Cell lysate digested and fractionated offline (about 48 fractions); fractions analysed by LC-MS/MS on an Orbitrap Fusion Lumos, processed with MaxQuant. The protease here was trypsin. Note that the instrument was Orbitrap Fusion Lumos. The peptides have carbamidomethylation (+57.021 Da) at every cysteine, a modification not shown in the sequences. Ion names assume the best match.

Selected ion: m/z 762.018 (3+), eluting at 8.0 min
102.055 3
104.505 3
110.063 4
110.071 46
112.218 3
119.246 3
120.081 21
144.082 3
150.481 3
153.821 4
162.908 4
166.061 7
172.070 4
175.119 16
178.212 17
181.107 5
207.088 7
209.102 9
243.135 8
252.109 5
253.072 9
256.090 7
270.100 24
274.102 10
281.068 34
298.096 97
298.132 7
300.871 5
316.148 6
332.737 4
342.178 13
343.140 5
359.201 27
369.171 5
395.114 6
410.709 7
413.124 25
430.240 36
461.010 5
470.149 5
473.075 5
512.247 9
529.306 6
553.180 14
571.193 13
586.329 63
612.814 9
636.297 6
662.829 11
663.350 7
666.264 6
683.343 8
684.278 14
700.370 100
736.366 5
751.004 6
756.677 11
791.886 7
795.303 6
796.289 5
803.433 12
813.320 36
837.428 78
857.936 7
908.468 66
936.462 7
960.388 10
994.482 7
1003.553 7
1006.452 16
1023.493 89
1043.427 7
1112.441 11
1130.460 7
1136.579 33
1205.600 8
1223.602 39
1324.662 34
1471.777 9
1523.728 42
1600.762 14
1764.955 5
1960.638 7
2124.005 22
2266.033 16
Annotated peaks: 175.119 -> y1 | 359.201 -> y3 | 430.240 -> y4 | 529.306 -> y5 | 586.329 -> y6 | 700.370 -> y7 | 837.428 -> y8 | 908.468 -> y9 | 1023.493 -> y10 | 512.247 -> y10^2+ | 1136.579 -> y11 | 1223.602 -> y12 | 1324.662 -> y13 | 662.829 -> y13^2+ | 736.366 -> y14^2+ | 1600.762 -> y15 | 936.462 -> y18^2+ | 2124.005 -> y20 | 298.096 -> b2 | 413.124 -> b3 | 470.149 -> b4 | 571.193 -> b5 | 684.278 -> b6 | 813.320 -> b7 | 960.388 -> b8 | 342.178 -> y3-NH3 | 683.343 -> y7-NH3 | 410.709 -> y8-NH3^2+ | 1006.452 -> y10-NH3 | 1205.600 -> y12-H2O | 791.886 -> y15-H2O^2+ | 395.114 -> b3-H2O | 553.180 -> b5-H2O | 666.264 -> b6-H2O | 795.303 -> b7-H2O | 1043.427 -> b9-H2O | 1130.460 -> b10-H2O | 270.100 -> a2 | 172.070 -> int NG | 181.107 -> int AH-CO | 209.102 -> int AH | 243.135 -> int IE | 252.109 -> int HN | 256.090 -> int DGT-H2O | 274.102 -> int DGT | 316.148 -> int SID | 102.055 -> immonium E | 110.071 -> immonium H | 120.081 -> immonium F
Proposed sequence: CHDGTIEFTSIDAHNGVAPSR
Assignment confidence: 99%
Mods: only the fixed ones
Elemental formula: C95H146N30O34S
Explained intensity: 78%
Bond coverage: 19 of 20
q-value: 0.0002
Precursor neutral mass: 2283.032 Da
Order taken from the database: P19-S20